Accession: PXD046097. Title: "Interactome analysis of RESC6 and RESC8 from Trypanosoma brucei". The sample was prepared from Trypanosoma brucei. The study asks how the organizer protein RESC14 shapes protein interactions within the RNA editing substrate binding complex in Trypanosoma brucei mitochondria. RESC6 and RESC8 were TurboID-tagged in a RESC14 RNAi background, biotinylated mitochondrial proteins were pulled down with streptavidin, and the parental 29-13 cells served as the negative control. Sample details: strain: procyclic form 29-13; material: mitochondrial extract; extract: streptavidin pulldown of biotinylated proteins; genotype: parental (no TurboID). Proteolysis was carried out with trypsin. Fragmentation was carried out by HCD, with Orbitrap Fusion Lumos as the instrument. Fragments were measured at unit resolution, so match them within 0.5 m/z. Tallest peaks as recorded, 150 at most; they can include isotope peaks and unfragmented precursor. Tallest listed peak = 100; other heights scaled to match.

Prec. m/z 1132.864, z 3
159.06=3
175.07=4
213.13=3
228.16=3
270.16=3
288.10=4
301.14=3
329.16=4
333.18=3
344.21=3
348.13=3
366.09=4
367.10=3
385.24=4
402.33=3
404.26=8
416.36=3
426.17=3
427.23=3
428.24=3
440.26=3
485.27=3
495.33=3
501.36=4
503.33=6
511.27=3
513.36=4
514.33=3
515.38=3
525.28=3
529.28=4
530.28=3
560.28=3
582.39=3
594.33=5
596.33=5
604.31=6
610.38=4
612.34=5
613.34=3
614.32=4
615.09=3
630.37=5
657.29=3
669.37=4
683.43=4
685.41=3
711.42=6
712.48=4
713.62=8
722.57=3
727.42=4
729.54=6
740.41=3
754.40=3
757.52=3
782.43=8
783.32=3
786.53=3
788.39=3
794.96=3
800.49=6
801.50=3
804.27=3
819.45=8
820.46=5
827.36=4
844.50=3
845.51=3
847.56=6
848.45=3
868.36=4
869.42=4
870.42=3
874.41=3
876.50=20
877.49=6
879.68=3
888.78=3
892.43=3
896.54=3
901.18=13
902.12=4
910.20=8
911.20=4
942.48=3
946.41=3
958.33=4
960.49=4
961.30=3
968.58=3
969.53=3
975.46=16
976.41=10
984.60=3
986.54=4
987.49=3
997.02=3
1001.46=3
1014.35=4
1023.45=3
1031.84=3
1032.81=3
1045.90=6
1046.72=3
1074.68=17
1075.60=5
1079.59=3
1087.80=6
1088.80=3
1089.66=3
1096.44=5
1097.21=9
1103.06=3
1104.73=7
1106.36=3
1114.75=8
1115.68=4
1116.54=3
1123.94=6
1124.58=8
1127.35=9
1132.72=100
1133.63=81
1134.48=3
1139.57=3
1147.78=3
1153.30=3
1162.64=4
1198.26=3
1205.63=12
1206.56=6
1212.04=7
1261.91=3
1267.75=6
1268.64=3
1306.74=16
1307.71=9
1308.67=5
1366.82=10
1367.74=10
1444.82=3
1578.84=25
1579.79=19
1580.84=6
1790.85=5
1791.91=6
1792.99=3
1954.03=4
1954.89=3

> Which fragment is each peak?
| m/z | ion |
|---|---|
| 175.07 | y1 |
| 819.45 | y7 |
| 876.50 | y8 |
| 975.46 | y9 |
| 1074.68 | y10 |
| 1205.63 | y11 |
| 1306.74 | y12 |
| 910.20 | y16++ |
| 513.36 | b4 |
| 754.40 | b6 |
| 1267.75 | b10 |
| 1366.82 | b11 |
| 1578.84 | b13 |
| 1790.85 | b15 |
| 1954.03 | b16 |
| 604.31 | y5-NH3 |
| 901.18 | y16-H2O++ |
| 485.27 | a4 |
| 820.46 | y7 isotope |
| 877.49 | y8 isotope |
| 976.41 | y9 isotope |
| 1075.60 | y10 isotope |
| 1206.56 | y11 isotope |
| 1268.64 | b10 isotope |
| 1307.71 | y12 isotope |
| 1367.74 | b11 isotope |
| 1579.79 | b13 isotope |
| 1791.91 | b15 isotope |
| 1954.89 | b16 isotope |

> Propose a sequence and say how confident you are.
SYDFQLLRDEVPDPDYHTMVVGPTASQC[+57.0215]R
Confidence: confident